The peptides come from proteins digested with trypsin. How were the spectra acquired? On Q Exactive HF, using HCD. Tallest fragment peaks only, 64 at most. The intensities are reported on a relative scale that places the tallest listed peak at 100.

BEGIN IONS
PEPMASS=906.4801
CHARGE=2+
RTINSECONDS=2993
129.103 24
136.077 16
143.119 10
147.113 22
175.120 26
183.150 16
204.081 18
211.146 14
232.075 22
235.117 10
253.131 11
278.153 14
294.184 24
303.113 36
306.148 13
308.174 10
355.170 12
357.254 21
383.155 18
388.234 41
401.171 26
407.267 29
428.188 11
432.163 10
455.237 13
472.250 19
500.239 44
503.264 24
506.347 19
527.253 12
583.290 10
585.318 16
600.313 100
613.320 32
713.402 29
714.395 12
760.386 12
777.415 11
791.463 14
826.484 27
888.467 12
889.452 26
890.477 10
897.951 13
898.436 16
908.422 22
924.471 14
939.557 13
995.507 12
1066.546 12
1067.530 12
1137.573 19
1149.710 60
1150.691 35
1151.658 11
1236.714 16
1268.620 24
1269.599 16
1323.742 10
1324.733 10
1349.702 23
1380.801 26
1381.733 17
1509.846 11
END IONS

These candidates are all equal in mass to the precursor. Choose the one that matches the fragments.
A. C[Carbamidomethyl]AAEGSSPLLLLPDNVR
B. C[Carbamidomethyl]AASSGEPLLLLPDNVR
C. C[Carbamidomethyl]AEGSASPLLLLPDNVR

A, peptide C[Carbamidomethyl]AAEGSSPLLLLPDNVR. Match counts for b and y ions: 15 for A, 11 for B and 10 for C.

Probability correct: 99%
Labelled peaks: 175.120 is y1; 204.081 is a2; 232.075 is b2; 303.113 is b3; 388.234 is y3; 432.163 is b4; 503.264 is y4; 583.290 is y5-NH3; 600.313 is y5; 713.402 is y6; 826.484 is y7; 897.951 is prec-NH3^2+; 939.557 is y8; 1149.710 is y10; 1236.714 is y11; 1323.742 is y12; 1380.801 is y13; 1509.846 is y14